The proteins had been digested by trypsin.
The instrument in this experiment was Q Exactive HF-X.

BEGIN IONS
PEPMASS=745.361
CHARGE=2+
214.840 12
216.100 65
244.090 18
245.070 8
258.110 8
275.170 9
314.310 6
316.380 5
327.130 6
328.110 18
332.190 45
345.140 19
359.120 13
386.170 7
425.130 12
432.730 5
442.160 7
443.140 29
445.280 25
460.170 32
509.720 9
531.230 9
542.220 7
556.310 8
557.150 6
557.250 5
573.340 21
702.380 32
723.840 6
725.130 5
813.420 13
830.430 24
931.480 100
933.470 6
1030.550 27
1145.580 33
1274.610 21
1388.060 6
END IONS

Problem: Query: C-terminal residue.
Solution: Lysine, symbol K.

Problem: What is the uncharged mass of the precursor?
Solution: The m/z less the proton mass (1.00728), all multiplied by 2, is 1488.707 Da.

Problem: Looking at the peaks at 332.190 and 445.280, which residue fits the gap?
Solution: The interval measures 113.090 and matches leucine or isoleucine (L/I), residue mass 113.084.

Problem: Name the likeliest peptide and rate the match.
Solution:
1) TNEDVTQEQLGGAK (99%)

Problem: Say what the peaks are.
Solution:
m/z 216.100: b2
m/z 258.110: internal QE
m/z 275.170: y3
m/z 327.130: b3-H2O
m/z 328.110: b3-NH3
m/z 332.190: y4
m/z 345.140: b3
m/z 359.120: internal NED
m/z 442.160: b4-H2O
m/z 443.140: b4-NH3
m/z 445.280: y5
m/z 460.170: b4
m/z 542.220: b5-NH3
m/z 556.310: y6-NH3
m/z 573.340: y6
m/z 702.380: y7
m/z 813.420: y8-NH3
m/z 830.430: y8
m/z 931.480: y9
m/z 1030.550: y10
m/z 1145.580: y11
m/z 1274.610: y12

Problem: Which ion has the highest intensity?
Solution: The ion y9 accounts for m/z 931.480: the last 9 residues (TQEQLGGAK), charge 1+.